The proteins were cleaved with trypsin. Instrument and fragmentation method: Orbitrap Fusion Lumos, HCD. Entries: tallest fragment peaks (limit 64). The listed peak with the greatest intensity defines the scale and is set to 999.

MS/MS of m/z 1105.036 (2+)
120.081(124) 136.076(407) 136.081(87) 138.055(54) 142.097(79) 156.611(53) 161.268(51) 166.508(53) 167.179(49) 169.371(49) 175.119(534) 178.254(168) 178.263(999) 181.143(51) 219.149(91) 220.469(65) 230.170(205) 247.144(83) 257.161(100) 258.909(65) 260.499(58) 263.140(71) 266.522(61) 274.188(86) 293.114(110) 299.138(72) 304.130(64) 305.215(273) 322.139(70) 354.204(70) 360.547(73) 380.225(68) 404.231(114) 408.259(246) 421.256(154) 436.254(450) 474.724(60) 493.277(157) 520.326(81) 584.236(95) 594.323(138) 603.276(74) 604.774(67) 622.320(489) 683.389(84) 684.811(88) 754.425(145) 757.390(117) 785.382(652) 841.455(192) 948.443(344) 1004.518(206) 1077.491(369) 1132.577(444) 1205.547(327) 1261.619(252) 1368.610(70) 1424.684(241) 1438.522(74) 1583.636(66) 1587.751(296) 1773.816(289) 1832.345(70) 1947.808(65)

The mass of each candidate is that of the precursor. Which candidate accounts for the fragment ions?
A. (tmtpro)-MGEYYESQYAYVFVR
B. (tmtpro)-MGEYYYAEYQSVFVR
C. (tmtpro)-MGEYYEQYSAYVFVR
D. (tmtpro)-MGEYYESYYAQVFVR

Candidate C. Matches (b and y ions) = 17 for A, 13 for B, 21 for C and 15 for D.

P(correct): 99%
Fragment ions: 120.081 = F immonium, 136.076 = Y immonium, 175.119 = y1, 219.149 = internal VF-28, 247.144 = internal VF, 257.161 = y2-17, 263.140 = internal YV, 274.188 = y2, 293.114 = internal EY, 304.130 = internal YSA-18, 305.215 = cleaved tag, 322.139 = internal YSA, 404.231 = y3-17, 408.259 = a1, 421.256 = y3, 436.254 = b1, 493.277 = b2, 520.326 = y4, 584.236 = internal YYEQ, 594.323 = a3, 622.320 = b3, 683.389 = y5, 754.425 = y6, 757.390 = a4, 785.382 = b4, 841.455 = y7, 948.443 = b5, 1004.518 = y8, 1077.491 = b6, 1132.577 = y9, 1205.547 = b7, 1261.619 = y10, 1368.610 = b8, 1424.684 = y11, 1587.751 = y12, 1773.816 = y14